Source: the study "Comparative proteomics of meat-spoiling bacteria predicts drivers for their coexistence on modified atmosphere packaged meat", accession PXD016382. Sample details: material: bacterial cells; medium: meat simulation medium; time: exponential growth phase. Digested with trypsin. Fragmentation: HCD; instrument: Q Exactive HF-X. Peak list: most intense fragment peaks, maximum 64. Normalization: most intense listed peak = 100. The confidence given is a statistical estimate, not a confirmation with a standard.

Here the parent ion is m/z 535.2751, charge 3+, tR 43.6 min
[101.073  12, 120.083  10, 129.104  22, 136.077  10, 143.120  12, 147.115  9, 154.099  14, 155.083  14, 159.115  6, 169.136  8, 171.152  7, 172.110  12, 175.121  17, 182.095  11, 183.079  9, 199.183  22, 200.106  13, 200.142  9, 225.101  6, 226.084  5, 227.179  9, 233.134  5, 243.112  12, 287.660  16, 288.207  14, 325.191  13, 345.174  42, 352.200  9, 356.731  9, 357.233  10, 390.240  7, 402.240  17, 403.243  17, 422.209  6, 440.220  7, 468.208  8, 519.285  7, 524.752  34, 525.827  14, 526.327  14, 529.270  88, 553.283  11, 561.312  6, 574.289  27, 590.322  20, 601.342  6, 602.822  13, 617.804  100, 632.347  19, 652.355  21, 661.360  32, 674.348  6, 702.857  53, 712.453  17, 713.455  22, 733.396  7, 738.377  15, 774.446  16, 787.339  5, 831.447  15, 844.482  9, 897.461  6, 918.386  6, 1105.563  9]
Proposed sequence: QAGLSVLMDDRNER (prob. 99%)
Elemental formula: C64H110N22O24S; Error: +15.6 ppm; Explained intensity: 48%; Bonds covered: 10 of 13; From protein: Proline--tRNA ligase (proS, A0AAW9JR97); Location: 498-511; Organism: Carnobacterium maltaromaticum
Fragment assignments:
175.12  y1 +R
287.66  y4(2+) +RNE
345.17  y5(2+) +D
468.21  y7(2+) +MD
524.75  y8(2+) +L
574.29  y9(2+) +V
617.80  y10(2+) +S
674.35  y11(2+) +L
702.86  y12(2+) +G
738.38  y13(2+) +A
200.11  b2 +QA
787.34  y6-NH3
918.39  y7-NH3
182.10  b2-H2O
183.08  b2-NH3
352.20  b4-H2O
440.22  b5-NH3
897.46  b9-H2O
101.07  a1
172.11  a2
529.27  precursor-H2O(3+)
Likely co-fragmented peptide: KSTPFAAQLAAETAAK, 3+, precursor 535.63. Ions: y1 147.12, y4 390.24, y5 519.29, b5 561.31, y6 590.32, b6 632.35, y7 661.36, y8 774.45, b8 831.45